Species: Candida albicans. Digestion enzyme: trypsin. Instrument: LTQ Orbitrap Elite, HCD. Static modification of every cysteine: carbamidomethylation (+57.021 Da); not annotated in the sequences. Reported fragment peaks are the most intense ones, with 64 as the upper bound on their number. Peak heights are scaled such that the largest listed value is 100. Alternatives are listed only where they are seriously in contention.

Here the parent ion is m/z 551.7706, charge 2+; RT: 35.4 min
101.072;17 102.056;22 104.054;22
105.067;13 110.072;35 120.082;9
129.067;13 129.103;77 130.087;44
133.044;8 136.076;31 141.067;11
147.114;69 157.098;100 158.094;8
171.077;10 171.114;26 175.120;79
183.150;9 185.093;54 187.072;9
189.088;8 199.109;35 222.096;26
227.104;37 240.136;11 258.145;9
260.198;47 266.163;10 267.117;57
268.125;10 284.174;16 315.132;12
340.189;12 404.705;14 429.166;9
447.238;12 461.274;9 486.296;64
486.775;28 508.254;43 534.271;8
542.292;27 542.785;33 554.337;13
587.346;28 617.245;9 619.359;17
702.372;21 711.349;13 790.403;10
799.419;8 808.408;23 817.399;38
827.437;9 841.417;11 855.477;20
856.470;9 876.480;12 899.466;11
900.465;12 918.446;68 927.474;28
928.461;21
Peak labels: 147.114: y1 +K, 260.198: y2 +I, 486.296: y4 +PE, 587.346: y5 +T, 702.372: y6 +D, 817.399: y7 +D, 918.446: y8 +T, 508.254: y9++ +P, 185.093: b2 +SP, 617.245: b6, 129.103: y1-H2O, 130.087: y1-NH3, 157.098: a2, 258.145: a3, 340.189: internal PEI, 429.166: internal PTDD, 102.056: Imm-E
Interpretation: SPTDDTPEIK [almost certain]
Modifications: none | Formula: C46H75N11O20 | Calculated mass: 1101.5190 Da | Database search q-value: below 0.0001 | Protein: D-arabinono-1,4-lactone oxidase (ALO1, O93852) | Location: 94-103 | Protein's organism: Candida albicans | Order not shown by the fragments: P7-E8